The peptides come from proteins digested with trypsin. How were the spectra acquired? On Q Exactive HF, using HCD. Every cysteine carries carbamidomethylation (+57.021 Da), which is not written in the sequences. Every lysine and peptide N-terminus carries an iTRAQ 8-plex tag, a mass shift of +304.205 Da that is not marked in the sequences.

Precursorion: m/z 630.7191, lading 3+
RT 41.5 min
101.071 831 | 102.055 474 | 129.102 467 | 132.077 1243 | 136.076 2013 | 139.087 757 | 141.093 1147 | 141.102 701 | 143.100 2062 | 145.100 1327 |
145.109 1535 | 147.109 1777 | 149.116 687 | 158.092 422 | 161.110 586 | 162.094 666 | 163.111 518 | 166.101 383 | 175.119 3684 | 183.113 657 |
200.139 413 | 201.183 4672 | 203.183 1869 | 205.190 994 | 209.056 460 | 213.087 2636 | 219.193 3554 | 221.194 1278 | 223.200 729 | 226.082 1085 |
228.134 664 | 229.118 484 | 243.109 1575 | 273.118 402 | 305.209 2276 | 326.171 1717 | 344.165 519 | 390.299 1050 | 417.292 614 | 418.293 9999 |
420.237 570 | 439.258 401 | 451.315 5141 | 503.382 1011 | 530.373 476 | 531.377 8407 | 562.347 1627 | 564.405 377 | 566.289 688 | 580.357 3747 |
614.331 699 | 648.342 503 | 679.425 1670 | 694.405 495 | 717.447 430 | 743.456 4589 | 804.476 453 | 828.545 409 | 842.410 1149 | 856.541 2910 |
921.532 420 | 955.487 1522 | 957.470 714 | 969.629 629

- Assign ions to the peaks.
    101.071 Q immonium
  102.055 E immonium
  200.139 IN-28 internal
  213.087 PD internal
  228.134 IN internal
  229.118 DL internal
  243.109 NQ internal
  305.209 cleaved tag
  326.171 IPD internal
  390.299 a1
  418.293 b1
  451.315 y1
  503.382 a2
  531.377 b2
  562.347 y2-18
  580.357 y2
  679.425 y3
  743.456 b4
  828.545 a5
  856.541 b5
  921.532 y5
  969.629 b6

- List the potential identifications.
  LIPDLINQVEK
Posterior probability: 99%

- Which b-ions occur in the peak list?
  b1, b2, b4, b5 and b6.

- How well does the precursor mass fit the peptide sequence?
  Calculated m/z 630.7222 implies an error of -4.9 ppm.